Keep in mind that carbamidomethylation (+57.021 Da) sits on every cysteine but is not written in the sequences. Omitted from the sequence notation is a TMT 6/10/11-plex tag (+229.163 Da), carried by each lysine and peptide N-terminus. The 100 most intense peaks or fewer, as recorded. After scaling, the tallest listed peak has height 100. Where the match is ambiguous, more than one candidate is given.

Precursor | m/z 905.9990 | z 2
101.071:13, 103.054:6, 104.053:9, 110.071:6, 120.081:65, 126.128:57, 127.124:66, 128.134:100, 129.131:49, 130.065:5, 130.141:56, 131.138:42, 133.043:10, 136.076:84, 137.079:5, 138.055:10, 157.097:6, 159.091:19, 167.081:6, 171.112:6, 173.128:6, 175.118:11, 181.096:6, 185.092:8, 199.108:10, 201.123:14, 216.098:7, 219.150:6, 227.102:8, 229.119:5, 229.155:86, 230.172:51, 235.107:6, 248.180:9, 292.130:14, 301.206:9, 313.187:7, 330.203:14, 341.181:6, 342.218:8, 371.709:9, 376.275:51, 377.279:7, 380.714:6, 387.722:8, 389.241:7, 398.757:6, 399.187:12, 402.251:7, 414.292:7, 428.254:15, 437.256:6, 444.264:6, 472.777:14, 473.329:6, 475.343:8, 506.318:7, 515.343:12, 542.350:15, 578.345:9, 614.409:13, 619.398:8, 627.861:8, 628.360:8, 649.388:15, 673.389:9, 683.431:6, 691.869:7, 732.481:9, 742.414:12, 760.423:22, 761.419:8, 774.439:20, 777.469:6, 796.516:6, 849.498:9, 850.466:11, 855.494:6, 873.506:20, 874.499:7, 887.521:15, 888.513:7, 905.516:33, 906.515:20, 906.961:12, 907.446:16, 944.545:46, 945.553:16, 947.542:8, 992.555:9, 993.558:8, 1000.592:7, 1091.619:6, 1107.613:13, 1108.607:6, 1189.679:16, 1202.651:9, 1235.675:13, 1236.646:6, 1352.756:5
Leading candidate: ALQMSLAYQFVTPL
Match confidence: very strong, 99%
Next best: none found
Modifications: only the fixed ones | Elemental formula: C82[13C]4H136N17[15N]O22S | From protein: Inter-alpha-trypsin inhibitor heavy chain H1 (ITIH1, A0A8I3Q1V1) | Protein's organism: Canis lupus | Cleavage: one end was not made by the enzyme
Fragment matches:
- Q immonium, 101.071
- M immonium, 104.053
- F immonium, 120.081
- reporter ion, 126.128
- reporter ion, 127.124
- reporter ion, 128.134
- reporter ion, 129.131
- reporter ion, 130.141
- reporter ion, 131.138
- Y immonium, 136.076
- Y immonium isotope, 137.079
- y2, 229.155
- cleaved tag, 230.172
- b1, 301.206
- y3, 330.203
- b2, 414.292
- b3, 542.350
- b4, 673.389
- b5-H2O, 742.414
- b5, 760.423
- b5 isotope, 761.419
- b6-H2O, 855.494
- b6, 873.506
- b7, 944.545
- b7 isotope, 945.553
- b8, 1107.613
- b8 isotope, 1108.607
- b9, 1235.675

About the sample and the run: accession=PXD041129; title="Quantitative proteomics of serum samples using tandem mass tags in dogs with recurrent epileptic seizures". The sample comes from Canis lupus. The sample: material: serum. Digested with trypsin. The instrument was Q Exactive.